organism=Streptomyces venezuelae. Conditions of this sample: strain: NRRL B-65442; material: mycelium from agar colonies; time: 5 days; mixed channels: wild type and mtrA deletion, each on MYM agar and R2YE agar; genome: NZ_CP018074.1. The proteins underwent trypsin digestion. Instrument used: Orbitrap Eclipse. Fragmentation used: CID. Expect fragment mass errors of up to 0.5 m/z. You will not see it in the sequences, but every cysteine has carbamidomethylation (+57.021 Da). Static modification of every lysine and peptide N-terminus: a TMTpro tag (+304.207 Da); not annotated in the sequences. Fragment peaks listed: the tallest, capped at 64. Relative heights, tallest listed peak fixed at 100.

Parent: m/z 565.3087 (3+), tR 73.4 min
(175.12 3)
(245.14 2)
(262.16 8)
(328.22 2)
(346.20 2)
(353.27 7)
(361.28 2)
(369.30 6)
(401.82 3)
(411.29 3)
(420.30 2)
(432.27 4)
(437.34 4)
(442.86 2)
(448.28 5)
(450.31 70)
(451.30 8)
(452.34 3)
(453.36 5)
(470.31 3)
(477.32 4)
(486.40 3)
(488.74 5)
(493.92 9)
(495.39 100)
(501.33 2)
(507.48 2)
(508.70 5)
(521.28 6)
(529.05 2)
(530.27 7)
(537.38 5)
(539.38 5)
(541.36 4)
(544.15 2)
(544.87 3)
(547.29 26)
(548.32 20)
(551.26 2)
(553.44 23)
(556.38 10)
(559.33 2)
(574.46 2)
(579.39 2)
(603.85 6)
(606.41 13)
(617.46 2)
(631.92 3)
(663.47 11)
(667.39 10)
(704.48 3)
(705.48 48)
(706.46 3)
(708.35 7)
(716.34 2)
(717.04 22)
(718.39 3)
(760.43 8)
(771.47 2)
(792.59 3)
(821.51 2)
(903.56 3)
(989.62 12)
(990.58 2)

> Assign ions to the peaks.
{"y1": 175.12, "y2": 262.16, "y3": 361.28, "y7(2+)": 411.29, "y4": 432.27, "b6(2+)": 437.34, "b7(2+)": 493.92, "y9(2+)": 495.39, "y10(2+)": 544.87, "y5": 579.39, "b3": 606.41, "b9(2+)": 631.92, "b10(2+)": 667.39, "b4": 705.48, "b4 isotope": 706.46, "y6": 708.35, "b11(2+)": 717.04, "b12(2+)": 760.43, "y7": 821.51, "y9": 989.62, "y9 isotope": 990.58}

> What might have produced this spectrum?
SDVVPAIEM(ox)AVSR
Probability correct: 99%
Could also be: none close

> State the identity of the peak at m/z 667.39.
The ion observed at m/z 667.39 is b10(2+). It represents the first 10 residues (SDVVPAIEMA), charge 2+.

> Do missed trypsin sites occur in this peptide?
No.

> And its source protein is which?
Transcriptional regulatory protein PdtaR (DEJ47_09075, A0A5P2BE13), residues 131 to 143 (not unique: other genes encoding it, 5).

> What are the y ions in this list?
y1, y2, y3, y4, y5, y6, y7, y9 and y10.